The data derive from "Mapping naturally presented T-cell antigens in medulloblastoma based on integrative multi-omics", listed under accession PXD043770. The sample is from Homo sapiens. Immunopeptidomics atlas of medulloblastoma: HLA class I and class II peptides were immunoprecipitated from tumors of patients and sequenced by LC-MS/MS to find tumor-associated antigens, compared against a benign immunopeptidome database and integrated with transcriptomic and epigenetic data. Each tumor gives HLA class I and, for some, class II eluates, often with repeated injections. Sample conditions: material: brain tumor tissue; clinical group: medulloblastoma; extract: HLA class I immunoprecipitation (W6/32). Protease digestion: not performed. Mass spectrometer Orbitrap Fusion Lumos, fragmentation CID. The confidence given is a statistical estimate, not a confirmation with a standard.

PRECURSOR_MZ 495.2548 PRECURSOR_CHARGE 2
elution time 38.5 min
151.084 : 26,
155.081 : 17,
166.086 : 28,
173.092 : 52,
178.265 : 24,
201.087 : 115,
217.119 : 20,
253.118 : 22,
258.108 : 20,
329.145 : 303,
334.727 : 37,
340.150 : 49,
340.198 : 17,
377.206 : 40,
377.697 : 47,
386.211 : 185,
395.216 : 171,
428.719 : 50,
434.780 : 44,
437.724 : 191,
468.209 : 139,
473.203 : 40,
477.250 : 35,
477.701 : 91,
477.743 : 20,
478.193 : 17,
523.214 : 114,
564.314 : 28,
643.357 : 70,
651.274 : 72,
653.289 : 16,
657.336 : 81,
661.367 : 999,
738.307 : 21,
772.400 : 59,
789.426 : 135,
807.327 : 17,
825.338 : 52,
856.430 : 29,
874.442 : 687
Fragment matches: a(2) = 173.092, b(2) = 201.087, y(2) = 217.119, int. EQ = 258.108, b(3) = 329.145, y(7)-H2O++ = 386.211, y(7)++ = 395.216, b(8)-H2O++ = 428.719, b(8)++ = 437.724, y(5) = 564.314, y(6)-H2O = 643.357, y(6) = 661.367, y(7)-NH3 = 772.400, y(7) = 789.426, b(8)-H2O = 856.430, b(8) = 874.442
Candidates:
- AEQPPHLTP - 0.99
Mods: none; Elemental formula: C44H68N12O14; Monoisotopic mass: 988.4978 Da; Error: -2.8 ppm; Organism: Homo sapiens
Further peaks fit a co-eluting peptide: SSYGQQSSF [z=2] - y(1) = 166.086, y(2) = 253.118, y(3) = 340.150, y(4) = 468.209, b(5) = 523.214, b(6) = 651.274, y(6) = 653.289, b(7) = 738.307, b(8) = 825.338